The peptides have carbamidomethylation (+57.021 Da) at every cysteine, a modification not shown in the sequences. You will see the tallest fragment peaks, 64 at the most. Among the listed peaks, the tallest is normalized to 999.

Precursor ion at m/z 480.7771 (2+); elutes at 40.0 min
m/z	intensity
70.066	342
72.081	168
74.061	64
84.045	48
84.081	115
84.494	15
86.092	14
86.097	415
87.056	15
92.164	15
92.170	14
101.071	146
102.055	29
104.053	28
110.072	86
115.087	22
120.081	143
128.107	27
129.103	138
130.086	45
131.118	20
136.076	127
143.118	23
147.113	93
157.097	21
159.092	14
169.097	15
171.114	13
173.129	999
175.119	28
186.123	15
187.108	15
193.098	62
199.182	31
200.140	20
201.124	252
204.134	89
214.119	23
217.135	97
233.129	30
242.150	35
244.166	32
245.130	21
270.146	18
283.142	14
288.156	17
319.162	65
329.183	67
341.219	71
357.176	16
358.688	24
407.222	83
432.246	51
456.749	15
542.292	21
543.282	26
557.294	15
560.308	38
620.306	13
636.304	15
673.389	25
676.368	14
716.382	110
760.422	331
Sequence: TVSLQIDGK
Probability: 99%
Competing matches: none
PTMs: none
Theoretical neutral mass: 959.5288 Da
Precursor error: +11.3 ppm
Bond coverage: 7 of 8
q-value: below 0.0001
Order not shown by the fragments: T1-V2
Assigned peaks:
72.081  Imm-V
74.061  a1
84.045  Imm-Q-17
84.081  Imm-K-17
86.097  Imm-L/I
101.071  Imm-Q
129.103  y1-18
130.086  y1-17
147.113  y1
173.129  a2
186.123  y2-18
187.108  y2-17
201.124  b2
204.134  y2
242.150  internal LQ
270.146  b3-18
288.156  b3
319.162  y3
329.183  internal SLQ
357.176  internal QID
432.246  y4
542.292  y5-18
543.282  y5-17
560.308  y5
673.389  y6
760.422  y7

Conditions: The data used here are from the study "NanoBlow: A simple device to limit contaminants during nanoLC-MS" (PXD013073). Sampled organism(s): Mus musculus. The sample: material: brain tryptic digest; dose: 100 ng peptide injected. The peptides come from proteins digested with trypsin. Fragmentation was carried out by HCD, with Q Exactive as the instrument.